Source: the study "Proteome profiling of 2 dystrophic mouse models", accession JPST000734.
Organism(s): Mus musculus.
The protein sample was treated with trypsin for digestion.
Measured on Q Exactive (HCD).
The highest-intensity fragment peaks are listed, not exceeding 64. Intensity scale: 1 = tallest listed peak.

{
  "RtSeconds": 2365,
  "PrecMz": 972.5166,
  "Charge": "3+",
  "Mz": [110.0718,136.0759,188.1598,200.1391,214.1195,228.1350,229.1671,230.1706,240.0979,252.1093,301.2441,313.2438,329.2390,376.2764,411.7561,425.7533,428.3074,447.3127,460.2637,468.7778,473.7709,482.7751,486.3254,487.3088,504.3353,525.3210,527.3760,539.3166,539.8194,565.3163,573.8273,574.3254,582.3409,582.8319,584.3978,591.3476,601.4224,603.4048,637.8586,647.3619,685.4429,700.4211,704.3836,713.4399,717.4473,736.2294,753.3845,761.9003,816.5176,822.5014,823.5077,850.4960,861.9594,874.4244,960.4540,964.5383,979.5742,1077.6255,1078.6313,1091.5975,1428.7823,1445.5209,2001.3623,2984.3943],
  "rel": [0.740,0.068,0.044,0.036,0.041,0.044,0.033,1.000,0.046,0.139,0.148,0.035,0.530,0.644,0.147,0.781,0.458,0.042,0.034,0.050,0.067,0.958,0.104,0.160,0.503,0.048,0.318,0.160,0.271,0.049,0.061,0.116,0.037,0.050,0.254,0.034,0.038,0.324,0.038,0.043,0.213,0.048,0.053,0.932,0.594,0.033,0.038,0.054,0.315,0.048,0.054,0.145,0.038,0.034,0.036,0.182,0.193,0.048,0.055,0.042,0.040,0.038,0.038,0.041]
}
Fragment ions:
y1 +K(tmt)	376.2764
y2 +Q	504.3353
y3 +V	603.4048
y4 +N	717.4473
y5 +V	816.5176
y6 +Y	979.5742
b1 +(tmt)-V	329.2390
b2 +V	428.3074
b3 +V	527.3760
b4 +G	584.3978
b5 +E	713.4399
b6 +H	850.4960
b6++	425.7533
b7 +N	964.5383
b7++	482.7751
b8 +L	1077.6255
b8++	539.3166
b9++ +S	582.8319
y2-H2O	486.3254
y2-NH3	487.3088
y4-NH3	700.4211
b7-H2O++	473.7709
b9-H2O++	573.8273
b9-NH3++	574.3254
b10-H2O++	637.8586
a1	301.2441
a5	685.4429
a6	822.5014
int NL-CO	200.1391
int VN	214.1195
int NL	228.1350
int HN	252.1093
imm. H	110.0718
imm. Y	136.0759
cleaved tag	230.1706
b8 isotope	1078.6313
Possible sequences: {"(tmt)-VVVGEHNLSQNDGTEQYVNVQK(tmt)": "99%"}
Formula: C120[13C]8H205N33[15N]2O42; Error: +3.1 ppm; Explained intensity: 88%; Protein: Chymotrypsin-like elastase family member 1 (Cela1, Q91X79); Protein positions: 81-102; Organism: Mus musculus; Residues whose order the peaks leave open: Q10-Q16